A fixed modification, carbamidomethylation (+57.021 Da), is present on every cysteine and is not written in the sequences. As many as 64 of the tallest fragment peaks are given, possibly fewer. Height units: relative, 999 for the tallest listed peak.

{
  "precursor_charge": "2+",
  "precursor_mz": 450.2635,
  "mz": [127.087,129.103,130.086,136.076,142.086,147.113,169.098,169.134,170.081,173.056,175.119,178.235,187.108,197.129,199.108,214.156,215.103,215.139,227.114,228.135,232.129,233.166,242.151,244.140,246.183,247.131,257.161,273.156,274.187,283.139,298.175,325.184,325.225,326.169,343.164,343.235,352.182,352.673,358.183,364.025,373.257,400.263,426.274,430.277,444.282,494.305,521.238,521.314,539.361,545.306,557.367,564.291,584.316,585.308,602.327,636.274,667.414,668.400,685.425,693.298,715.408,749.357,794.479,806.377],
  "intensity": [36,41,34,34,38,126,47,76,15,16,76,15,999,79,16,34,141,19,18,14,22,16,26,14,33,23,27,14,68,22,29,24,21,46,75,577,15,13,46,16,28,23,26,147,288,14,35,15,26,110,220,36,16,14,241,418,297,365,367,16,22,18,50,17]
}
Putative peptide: DVQITPVK
Match confidence: 99%
Could also be: -
Chemical formula: C40H70N10O13 | Precursor mass error: +0.1 ppm | Intensity explained: 68% | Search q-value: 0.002 | From protein: Small ribosomal subunit protein mS26 (LOC113502144, A0A7E5WF71) | Location: 197-204 | Taxon: Trichoplusia ni | Measured neutral mass: 898.512 Da | Stretches of unproven order: D1-V2
Fragment annotation: 187.108: a2, 343.235: y3, 685.425: y6, 668.400: y6-NH3, 667.414: y6-H2O, 444.282: y4, 557.367: y5, 215.103: b2, 147.113: y1, 197.129: int PV, 169.134: int PV-CO, 343.164: b3, 129.103: y1-H2O, 214.156: int QI-CO, 130.086: y1-NH3, 246.183: y2, 298.175: int TPV, 539.361: y5-H2O, 242.151: int QI, 426.274: y4-H2O, 325.225: y3-H2O, 215.139: int IT, 199.108: int TP, 228.135: int VQ

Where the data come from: Species in the dataset: Spodoptera frugiperda and Trichoplusia ni. Sample conditions: strain: High Five; material: cells; extract: tryptic peptides, high pH reversed-phase prefractionated; method: MaxQuant Andromeda peak list, HCD FTMS. The peptides result from digestion with trypsin. Fragments with a clear isotope pattern were recalculated as singly charged ions.